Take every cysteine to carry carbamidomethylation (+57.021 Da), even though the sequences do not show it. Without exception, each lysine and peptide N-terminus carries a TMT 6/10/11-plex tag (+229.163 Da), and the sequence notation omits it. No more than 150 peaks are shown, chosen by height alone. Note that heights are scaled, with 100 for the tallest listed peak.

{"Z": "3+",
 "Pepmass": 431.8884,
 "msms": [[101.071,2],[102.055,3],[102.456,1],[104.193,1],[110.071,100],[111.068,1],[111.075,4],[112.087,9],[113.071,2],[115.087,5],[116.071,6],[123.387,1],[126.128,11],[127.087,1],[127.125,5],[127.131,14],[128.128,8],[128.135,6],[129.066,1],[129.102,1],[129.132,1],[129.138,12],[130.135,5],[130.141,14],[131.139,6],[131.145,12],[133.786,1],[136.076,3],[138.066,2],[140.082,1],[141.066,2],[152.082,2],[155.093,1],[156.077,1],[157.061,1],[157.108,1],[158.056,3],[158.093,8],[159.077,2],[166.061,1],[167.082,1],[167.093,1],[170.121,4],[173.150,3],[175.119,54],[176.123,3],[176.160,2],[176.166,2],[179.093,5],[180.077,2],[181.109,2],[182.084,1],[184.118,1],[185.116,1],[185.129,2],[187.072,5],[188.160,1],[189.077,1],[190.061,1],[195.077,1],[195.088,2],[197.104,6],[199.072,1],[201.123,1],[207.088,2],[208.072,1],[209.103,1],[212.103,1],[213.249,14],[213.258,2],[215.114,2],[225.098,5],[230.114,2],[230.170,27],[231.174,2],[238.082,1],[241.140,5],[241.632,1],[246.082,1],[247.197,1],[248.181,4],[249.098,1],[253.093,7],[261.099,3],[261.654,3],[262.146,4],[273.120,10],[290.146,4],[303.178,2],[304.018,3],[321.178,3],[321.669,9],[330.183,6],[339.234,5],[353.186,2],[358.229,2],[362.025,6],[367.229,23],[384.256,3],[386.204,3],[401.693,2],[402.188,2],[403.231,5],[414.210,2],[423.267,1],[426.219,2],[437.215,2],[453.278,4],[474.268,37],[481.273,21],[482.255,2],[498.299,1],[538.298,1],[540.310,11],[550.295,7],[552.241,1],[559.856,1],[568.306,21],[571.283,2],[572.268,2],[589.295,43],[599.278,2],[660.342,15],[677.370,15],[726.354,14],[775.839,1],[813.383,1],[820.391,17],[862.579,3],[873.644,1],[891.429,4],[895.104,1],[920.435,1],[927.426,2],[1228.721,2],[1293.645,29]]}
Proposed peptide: HNSHDALDR (99%)
Backbone bonds with an ion: 8 of 8
Annotated peaks: {"110.071": "immonium H", "111.075": "immonium H isotope", "112.087": "immonium R-NH3", "126.128": "reporter ion", "127.125": "reporter ion", "127.131": "reporter ion", "128.128": "reporter ion", "128.135": "reporter ion", "129.132": "reporter ion", "129.138": "reporter ion", "130.135": "reporter ion", "130.141": "reporter ion", "131.139": "reporter ion", "131.145": "reporter ion", "157.108": "y1-H2O", "158.093": "y1-NH3", "159.077": "int(DA-CO)", "175.119": "y1", "176.123": "y1 isotope", "184.118": "b1^2", "185.129": "int(AL)", "187.072": "int(DA)", "197.104": "int(SH-CO)", "207.088": "int(SH-H2O)", "225.098": "int(SH)", "230.170": "tag ion", "231.174": "tag ion isotope", "241.140": "b2^2", "253.093": "int(HD)", "273.120": "y2-NH3", "290.146": "y2", "339.234": "a1", "353.186": "b4^2", "367.229": "b1", "386.204": "y3-NH3", "401.693": "b5-H2O^2", "402.188": "b5-NH3^2", "403.231": "y3", "437.215": "b6-H2O^2", "453.278": "a2", "474.268": "y4", "481.273": "b2", "540.310": "a3", "550.295": "b3-H2O", "568.306": "b3", "571.283": "y5-H2O", "572.268": "y5-NH3", "589.295": "y5", "726.354": "y6", "813.383": "y7", "820.391": "b5", "891.429": "b6", "927.426": "y8", "1293.645": "parent"}

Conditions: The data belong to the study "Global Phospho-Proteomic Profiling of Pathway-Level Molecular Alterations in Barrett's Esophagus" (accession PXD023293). Organism(s): Homo sapiens. Sample details: material: esophageal biopsy; multiplexed: Barrett's esophagus, paired adjacent normal and non-Barrett's control biopsies. Digestion of the proteins employed trypsin. Tandem mass spectra were obtained on Q Exactive HF-X. Where isotope peaks gave a fragment's charge, it was converted to its singly charged m/z.